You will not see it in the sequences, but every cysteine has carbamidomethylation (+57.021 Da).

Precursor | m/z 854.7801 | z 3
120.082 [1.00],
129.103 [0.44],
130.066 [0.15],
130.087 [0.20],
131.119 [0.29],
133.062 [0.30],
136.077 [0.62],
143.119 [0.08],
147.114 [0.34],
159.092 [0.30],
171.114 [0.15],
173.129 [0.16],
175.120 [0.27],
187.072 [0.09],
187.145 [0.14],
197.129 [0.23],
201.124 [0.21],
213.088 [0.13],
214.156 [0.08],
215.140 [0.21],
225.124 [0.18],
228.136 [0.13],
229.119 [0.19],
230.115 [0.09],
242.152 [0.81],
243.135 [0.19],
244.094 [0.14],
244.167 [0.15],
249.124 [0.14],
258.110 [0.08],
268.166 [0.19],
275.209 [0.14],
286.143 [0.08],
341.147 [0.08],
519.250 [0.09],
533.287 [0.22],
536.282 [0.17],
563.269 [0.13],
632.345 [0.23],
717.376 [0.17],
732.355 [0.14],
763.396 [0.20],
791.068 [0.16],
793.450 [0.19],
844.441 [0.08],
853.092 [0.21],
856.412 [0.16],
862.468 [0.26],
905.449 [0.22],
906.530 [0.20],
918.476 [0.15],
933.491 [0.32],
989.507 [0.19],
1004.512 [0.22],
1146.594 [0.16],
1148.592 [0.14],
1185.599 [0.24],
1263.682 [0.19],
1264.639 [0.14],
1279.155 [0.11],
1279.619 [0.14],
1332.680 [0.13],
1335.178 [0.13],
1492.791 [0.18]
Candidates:
1. LQIQNFYYTQEDILFEEIKK - strong
Mods: none
Elemental formula: C120H180N26O36
Monoisotopic mass: 2561.3054 Da
Explained intensity: 37%
Bonds covered: 7 of 19
Measured neutral mass: 2561.318 Da
Interpreted peaks:
imm(F)	120.082
b_2	242.152
imm(Y)	136.077
y_1-H2O	129.103
y_1	147.114
y_10++	632.345
y_7	906.530
y_1-NH3	130.087
y_10	1263.682
y_6	793.450
b_2-NH3	225.124
y_12	1492.791
y_2	275.209
int. LFEE	519.250
a_2	214.156

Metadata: In terms of species, the sample is from Arabidopsis thaliana. Enzyme used for proteolysis: trypsin. The instrument was Q Exactive.